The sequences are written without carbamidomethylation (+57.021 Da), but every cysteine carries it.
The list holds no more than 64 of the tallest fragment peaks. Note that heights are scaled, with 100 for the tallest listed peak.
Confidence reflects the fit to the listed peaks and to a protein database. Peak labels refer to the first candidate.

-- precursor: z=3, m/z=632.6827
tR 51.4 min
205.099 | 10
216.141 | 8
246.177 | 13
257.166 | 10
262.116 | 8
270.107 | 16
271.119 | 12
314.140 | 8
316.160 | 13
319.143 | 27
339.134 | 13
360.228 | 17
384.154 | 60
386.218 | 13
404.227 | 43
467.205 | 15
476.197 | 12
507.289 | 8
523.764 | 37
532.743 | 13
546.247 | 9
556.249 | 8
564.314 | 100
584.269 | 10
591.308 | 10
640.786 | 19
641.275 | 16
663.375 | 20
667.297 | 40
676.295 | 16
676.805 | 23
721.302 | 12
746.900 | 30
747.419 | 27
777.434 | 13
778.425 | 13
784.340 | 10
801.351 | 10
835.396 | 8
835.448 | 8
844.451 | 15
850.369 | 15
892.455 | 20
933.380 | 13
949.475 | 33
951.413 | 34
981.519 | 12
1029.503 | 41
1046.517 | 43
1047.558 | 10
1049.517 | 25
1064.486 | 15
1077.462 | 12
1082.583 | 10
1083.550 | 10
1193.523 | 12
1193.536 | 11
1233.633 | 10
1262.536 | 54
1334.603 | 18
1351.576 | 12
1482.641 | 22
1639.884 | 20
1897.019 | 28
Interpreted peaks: 844.451 = y(7)+ | 981.519 = y(8)+ | 746.900 = y(13)++ | 1639.884 = y(14)+ | 257.166 = b(3)+ | 404.227 = b(4)+ | 386.218 = b(4)-H2O+
ID: AGKFPSLLTHNENLNIK [probable]
Intensity explained: 11%
Backbone bonds with an ion: 4 of 16
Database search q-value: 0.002
Precursor neutral mass: 1895.026 Da
Residues the ladder does not order: A1-K3, P5-T9, N11-K17

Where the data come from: The sample was prepared from Oncorhynchus mykiss. The proteins underwent trypsin digestion. Instrument for these spectra: TripleTOF 5600.